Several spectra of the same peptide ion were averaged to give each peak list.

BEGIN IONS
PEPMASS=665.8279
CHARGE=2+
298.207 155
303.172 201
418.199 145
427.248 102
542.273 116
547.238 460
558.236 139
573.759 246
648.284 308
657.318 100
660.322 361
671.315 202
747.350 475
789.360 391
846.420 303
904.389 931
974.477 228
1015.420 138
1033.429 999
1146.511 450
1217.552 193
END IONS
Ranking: {"IAIEDEIEDQR": 0.99}
PTMs: none
Molecular formula: C55H91N15O23
Intensity explained: 77%
Order taken from the database: Q10-R11
Peaks accounted for: 298.21 is b3; 303.17 is y2; 418.20 is y3; 427.25 is b4; 542.27 is b5; 547.24 is y4; 573.76 is y9^2; 660.32 is y5; 671.32 is b6; 789.36 is y6; 904.39 is y7; 1015.42 is y8-H2O; 1033.43 is y8; 1146.51 is y9; 1217.55 is y10

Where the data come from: Organism of origin: Zea mays. MS/MS fragmentation: CID.